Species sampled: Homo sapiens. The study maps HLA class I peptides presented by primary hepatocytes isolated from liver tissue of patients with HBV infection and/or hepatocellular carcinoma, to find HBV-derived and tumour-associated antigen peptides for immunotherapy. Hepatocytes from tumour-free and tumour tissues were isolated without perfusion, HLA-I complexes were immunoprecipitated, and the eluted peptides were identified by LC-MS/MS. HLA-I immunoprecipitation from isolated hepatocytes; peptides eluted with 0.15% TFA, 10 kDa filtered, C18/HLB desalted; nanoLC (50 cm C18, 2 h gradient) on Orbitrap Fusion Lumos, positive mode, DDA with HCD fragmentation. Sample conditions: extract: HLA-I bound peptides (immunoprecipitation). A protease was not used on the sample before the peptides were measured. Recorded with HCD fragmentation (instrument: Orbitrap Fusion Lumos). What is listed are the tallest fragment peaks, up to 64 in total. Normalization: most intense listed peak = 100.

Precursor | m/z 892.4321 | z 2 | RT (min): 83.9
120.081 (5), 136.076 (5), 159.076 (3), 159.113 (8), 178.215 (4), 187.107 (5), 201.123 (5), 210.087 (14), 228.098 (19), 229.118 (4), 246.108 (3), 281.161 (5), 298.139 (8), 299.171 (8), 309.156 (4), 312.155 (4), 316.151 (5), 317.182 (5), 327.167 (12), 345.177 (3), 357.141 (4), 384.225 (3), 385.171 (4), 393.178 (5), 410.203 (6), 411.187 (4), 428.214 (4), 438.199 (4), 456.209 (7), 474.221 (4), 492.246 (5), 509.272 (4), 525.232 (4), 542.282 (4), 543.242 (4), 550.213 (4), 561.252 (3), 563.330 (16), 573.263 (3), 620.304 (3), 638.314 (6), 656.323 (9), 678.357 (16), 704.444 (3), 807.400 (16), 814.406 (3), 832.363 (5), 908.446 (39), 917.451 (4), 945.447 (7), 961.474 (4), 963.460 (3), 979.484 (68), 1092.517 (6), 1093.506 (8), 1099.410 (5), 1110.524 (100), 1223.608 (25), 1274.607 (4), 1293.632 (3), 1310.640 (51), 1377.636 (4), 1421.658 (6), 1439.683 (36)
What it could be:
- GTSVESIMATEDRQLF [high, 99%]
Formula: C75H122N20O28S
Theoretical neutral mass: 1782.8458 Da
Precursor mass error: +2.1 ppm
Share of listed intensity explained: 77%
Backbone bonds with an ion: 12 of 15
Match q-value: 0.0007
Protein's organism: Homo sapiens
Precursor neutral mass: 1782.850 Da
Stretches of unproven order: G1-T2, Q14-F16
Identified fragments: 563.330 -> y4 | 678.357 -> y5 | 807.400 -> y6 | 908.446 -> y7 | 979.484 -> y8 | 1110.524 -> y9 | 1223.608 -> y10 | 1310.640 -> y11 | 1439.683 -> y12 | 159.076 -> b2 | 246.108 -> b3 | 345.177 -> b4 | 474.221 -> b5 | 561.252 -> b6 | 1377.636 -> b13 | 961.474 -> y8-H2O | 1092.517 -> y9-H2O | 1093.506 -> y9-NH3 | 228.098 -> b3-H2O | 327.167 -> b4-H2O | 456.209 -> b5-H2O | 543.242 -> b6-H2O | 656.323 -> b7-H2O | 317.182 -> a4 | 159.113 -> internal-SV-CO | 187.107 -> internal-SV | 201.123 -> internal-SI | 229.118 -> internal-VE | 298.139 -> internal-SVE-H2O | 316.151 -> internal-SVE | 120.081 -> imm. F